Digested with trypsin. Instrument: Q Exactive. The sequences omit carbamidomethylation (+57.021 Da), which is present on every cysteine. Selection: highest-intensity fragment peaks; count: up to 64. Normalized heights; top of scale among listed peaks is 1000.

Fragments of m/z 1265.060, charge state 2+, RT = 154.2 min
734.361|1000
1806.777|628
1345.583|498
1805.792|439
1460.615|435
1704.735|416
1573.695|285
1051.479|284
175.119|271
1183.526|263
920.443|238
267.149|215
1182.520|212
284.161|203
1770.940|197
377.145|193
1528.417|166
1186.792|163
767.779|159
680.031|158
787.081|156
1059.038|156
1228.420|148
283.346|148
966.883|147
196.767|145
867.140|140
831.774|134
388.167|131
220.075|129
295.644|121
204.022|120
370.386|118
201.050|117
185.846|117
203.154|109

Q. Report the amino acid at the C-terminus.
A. Arginine, symbol R.

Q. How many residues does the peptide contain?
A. 20 residues in total.

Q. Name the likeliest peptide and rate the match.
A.
#1 FFGGDSITMIDYMMWPWFER | 0.99

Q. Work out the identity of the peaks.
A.
175.119,y1
267.149,a2
377.145,FGGD internal
734.361,y5
920.443,y6
1051.479,y7
1182.520,y8
1183.526,y8 isotope
1345.583,y9
1460.615,y10
1573.695,y11
1704.735,y12
1805.792,y13

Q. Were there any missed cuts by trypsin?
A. None were missed.

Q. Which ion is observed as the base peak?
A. At m/z 734.361: y5, corresponding to the last 5 residues (PWFER), charge 1+.

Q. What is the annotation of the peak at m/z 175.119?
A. mz=175.119; ion=y1; description=the last residue (R), charge 1+

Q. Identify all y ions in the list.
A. y1, y5, y6, y7, y8, y9, y10, y11, y12 and y13.